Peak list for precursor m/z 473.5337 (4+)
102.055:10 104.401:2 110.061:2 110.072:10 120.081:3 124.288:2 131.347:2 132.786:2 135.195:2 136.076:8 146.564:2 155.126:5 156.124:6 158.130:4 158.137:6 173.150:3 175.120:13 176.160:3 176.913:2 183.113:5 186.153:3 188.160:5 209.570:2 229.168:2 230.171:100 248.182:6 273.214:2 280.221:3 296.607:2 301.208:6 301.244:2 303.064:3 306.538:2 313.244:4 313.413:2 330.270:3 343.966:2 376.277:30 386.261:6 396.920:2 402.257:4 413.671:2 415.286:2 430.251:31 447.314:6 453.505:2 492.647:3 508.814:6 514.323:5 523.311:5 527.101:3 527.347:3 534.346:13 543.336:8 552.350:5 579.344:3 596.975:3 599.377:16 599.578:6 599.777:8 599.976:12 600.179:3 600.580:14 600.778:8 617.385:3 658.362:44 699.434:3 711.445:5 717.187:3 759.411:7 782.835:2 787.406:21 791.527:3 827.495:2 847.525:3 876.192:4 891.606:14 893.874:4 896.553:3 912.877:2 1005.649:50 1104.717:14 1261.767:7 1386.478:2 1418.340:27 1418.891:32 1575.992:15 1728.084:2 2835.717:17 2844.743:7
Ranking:
1. [TMT6plex]-AELDEVNK[TMT6plex]SAK[TMT6plex] [near certain]
Molecular formula: C74[13C]12H146N17[15N]3O26
Calculated monoisotopic mass: 1890.1031 Da
Bonds covered: 10 of 10
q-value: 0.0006
Protein: Lamin-B2 (LMNB2, Q03252)
Protein positions: 126-136
Precursor neutral mass: 1890.106 Da
Fragment annotation: 376.277 -> y1 +K[TMT6plex]; 447.314 -> y2 +A; 534.346 -> y3 +S; 891.606 -> y4 +K[TMT6plex]; 1005.649 -> y5 +N; 1104.717 -> y6 +V; 617.385 -> y7++ +E; 301.208 -> b1 +[TMT6plex]-A; 430.251 -> b2 +E; 543.336 -> b3 +L; 658.362 -> b4 +D; 787.406 -> b5 +E; 273.214 -> a1; 402.257 -> a2; 759.411 -> a5; 102.055 -> immonium E; 230.171 -> tag ion

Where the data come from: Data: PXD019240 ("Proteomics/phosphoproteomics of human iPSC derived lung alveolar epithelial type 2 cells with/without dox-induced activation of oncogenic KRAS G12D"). Source organism: Homo sapiens. Peptides were produced with trypsin as the protease. The experiment used Q Exactive HF-X as its mass spectrometer. These are deconvoluted peaks, so an ion of higher charge, the precursor included, can appear at its 1+ m/z.